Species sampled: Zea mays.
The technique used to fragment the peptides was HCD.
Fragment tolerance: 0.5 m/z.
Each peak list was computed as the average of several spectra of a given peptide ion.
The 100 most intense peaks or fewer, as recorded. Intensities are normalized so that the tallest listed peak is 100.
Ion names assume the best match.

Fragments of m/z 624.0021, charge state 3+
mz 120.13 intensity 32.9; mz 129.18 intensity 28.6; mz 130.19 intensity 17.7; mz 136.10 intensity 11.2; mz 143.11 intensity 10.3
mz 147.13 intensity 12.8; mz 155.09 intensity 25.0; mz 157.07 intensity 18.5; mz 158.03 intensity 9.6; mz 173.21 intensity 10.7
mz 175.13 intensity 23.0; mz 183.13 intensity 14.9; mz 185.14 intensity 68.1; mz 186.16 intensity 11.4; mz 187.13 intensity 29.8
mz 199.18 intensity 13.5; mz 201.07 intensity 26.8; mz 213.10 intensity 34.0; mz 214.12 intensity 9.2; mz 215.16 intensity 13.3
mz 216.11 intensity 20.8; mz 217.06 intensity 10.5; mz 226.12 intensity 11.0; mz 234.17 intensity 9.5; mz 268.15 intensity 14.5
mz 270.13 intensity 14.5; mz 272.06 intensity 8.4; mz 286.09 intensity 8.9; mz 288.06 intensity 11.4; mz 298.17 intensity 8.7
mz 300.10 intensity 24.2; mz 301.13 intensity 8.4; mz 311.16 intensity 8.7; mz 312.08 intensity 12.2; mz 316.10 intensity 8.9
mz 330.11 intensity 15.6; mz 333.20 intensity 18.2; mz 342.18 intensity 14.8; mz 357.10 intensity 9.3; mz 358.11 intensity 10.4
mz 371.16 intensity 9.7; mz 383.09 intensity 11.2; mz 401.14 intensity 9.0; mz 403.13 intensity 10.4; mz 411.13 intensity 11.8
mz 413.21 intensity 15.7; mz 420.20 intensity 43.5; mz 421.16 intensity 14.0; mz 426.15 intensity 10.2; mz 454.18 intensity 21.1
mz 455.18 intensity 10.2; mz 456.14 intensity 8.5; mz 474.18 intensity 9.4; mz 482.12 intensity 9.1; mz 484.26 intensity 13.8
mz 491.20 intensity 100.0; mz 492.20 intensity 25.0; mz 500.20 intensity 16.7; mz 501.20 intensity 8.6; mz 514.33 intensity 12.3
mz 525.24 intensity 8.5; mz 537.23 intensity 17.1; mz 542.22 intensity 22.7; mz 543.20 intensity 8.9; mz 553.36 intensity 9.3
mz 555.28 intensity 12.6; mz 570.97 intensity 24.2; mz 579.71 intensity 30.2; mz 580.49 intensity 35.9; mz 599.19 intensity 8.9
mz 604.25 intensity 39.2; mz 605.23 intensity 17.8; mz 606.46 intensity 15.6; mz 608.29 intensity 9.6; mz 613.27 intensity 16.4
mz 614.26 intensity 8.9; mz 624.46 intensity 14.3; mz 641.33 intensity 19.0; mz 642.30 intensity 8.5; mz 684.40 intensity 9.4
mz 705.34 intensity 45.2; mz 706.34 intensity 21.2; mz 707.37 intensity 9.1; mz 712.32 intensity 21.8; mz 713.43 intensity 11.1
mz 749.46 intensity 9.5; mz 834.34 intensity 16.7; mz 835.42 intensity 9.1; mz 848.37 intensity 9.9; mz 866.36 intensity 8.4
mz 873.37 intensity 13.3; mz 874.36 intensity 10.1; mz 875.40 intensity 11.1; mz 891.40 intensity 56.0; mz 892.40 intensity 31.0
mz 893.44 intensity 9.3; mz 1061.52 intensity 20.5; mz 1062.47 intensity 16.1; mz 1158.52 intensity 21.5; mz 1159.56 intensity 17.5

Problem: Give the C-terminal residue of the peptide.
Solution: Arginine, R.

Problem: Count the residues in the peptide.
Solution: 19 residues long.

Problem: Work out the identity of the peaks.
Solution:
175.13: y1 +R
333.20: y3 +GT
420.20: y4 +S
491.20: y5 +A
604.25: y6 +L
705.34: y7 +T
834.34: y8 +E
891.40: y9 +G
1061.52: y11 +GL
1158.52: y12 +P
579.71: y12 2+
213.10: b2 +LV
342.18: b3 +E
413.21: b4 +A
542.22: b5 +E
641.33: b6 +V
712.32: b7 +A
866.36: b9 +PG
157.07: y1-H2O
316.10: y3-NH3
403.13: y4-NH3
474.18: y5-NH3
185.14: a2
848.37: b18 2+ or b9-H2O
421.16: y4 13C
492.20: y5 13C
543.20: b5 13C
605.23: y6 13C
642.30: b6 13C
706.34: y7 13C
713.43: b7 13C
835.42: y8 13C
892.40: y9 13C
1062.47: y11 13C
1159.56: y12 13C

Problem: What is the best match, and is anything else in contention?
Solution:
- LVEAEVAPGLGETLASGTR (prob. 99%)

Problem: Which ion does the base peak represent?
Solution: At m/z 491.20: y5, corresponding to the last 5 residues (ASGTR), charge 1+.

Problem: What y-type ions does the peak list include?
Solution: y1, y3, y4, y5, y6, y7, y8, y9, y11 and y12.

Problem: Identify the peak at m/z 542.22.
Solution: The ion b5 accounts for m/z 542.22: the first 5 residues (LVEAE), charge 1+.

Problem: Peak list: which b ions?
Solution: b2, b3, b4, b5, b6, b7 and b9.